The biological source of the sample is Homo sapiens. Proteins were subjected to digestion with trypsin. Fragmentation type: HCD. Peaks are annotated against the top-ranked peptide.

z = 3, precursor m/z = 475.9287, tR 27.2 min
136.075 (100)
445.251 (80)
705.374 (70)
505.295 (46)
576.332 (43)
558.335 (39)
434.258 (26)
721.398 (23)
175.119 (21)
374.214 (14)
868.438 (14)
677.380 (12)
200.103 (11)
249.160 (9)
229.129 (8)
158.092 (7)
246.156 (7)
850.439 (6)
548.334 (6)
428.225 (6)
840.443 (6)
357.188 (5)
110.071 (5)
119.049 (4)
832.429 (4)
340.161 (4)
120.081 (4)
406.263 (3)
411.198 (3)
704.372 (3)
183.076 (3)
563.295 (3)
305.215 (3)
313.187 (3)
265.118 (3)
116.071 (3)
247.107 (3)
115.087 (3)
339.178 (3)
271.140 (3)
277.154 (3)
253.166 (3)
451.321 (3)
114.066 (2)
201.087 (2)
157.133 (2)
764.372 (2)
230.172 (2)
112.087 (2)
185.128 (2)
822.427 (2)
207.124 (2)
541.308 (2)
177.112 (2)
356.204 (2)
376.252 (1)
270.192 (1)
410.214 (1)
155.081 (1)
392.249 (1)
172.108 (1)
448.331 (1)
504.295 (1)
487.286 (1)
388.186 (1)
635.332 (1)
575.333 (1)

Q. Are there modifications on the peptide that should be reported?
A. Yes. Modification list: a TMTpro tag on the N-terminus.

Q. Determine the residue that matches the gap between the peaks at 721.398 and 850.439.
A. The gap amounts to 129.041; the matching residue is glutamate (E) at residue mass 129.043.

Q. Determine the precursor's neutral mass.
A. Mass (neutral) 1424.764 Da, computed as (m/z − 1.00728) × 3.

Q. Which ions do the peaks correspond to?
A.
| m/z | ion |
|---|---|
| 175.119 | y1 +R |
| 246.156 | y2 +A |
| 374.214 | y3 +Q |
| 445.251 | y4 +A |
| 558.335 | y5 +I |
| 721.398 | y6 +Y |
| 850.439 | y7 +E |
| 434.258 | b1 +(+304.21)-E |
| 505.295 | b2 +A |
| 576.332 | b3 +A |
| 705.374 | b4 +E |
| 868.438 | b5 +Y |
| 158.092 | y1-NH3 |
| 229.129 | y2-NH3 |
| 356.204 | y3-H2O |
| 357.188 | y3-NH3 |
| 428.225 | y4-NH3 |
| 541.308 | y5-NH3 |
| 704.372 | y6-NH3 |
| 832.429 | y7-H2O |
| 487.286 | b2-H2O |
| 406.263 | a1 |
| 548.334 | a3 |
| 677.380 | a4 |
| 840.443 | a5 |
| 157.133 | internal IA-CO |
| 172.108 | internal AQ-CO |
| 183.076 | internal AE-H2O |
| 185.128 | internal IA |
| 200.103 | internal AQ |
| 201.087 | internal AE |
| 249.160 | internal YI-CO |
| 271.140 | internal AQA |
| 277.154 | internal YI |
| 313.187 | internal IAQ |
| 112.087 | imm. R-NH3 |
| 136.075 | imm. Y |
| 305.215 | intact tag |

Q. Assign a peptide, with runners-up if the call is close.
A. (+304.21)-EAAEYIAQAR (confidence 0.99)